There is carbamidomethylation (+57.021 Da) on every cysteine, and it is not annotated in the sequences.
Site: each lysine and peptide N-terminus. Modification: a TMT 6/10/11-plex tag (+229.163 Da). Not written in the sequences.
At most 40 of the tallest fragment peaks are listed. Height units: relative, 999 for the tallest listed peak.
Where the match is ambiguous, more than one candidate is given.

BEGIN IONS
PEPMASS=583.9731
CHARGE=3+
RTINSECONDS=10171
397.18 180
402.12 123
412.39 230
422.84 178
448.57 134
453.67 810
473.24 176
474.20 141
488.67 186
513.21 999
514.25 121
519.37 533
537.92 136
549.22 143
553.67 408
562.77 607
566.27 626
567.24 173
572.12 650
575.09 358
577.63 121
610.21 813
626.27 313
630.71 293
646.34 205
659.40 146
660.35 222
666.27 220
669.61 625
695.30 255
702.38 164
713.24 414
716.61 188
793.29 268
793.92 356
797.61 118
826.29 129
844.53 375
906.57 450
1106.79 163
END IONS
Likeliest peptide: SLTDFLMSLTQQH
How sure: 0.99
Other candidates: -
Chemical formula: C74[13C]4H125N18[15N]O24S | Monoisotopic mass: 1748.8970 Da | Explained intensity: 54% | Cleavages seen: 8 of 12 | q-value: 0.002 | Precursor neutral mass: 1748.897 Da | Cleavage: one end was not made by the enzyme | Residues the ladder does not order: S1-T3, Q11-H13
Explained peaks:
ion	m/z
y4	513.21
y5	626.27
y6	713.24
y7	844.53
y7²⁺	422.84
y10²⁺	610.21
b4	646.34
b5	793.29
b6	906.57
b6²⁺	453.67
b7²⁺	519.37
b8²⁺	562.77
b10²⁺	669.61
y3 or b2-H2O	412.39
y4 iso1	514.25

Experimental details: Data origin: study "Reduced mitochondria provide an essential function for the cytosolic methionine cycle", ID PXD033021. Taxonomy: Paratrimastix pyriformis. The sample: material: cells; tmt channels: differential centrifugation subcellular fractions (LOPIT). The digesting enzyme was trypsin. Recorded with CID fragmentation (instrument: Orbitrap Fusion). Fragment tolerance: 0.5 m/z.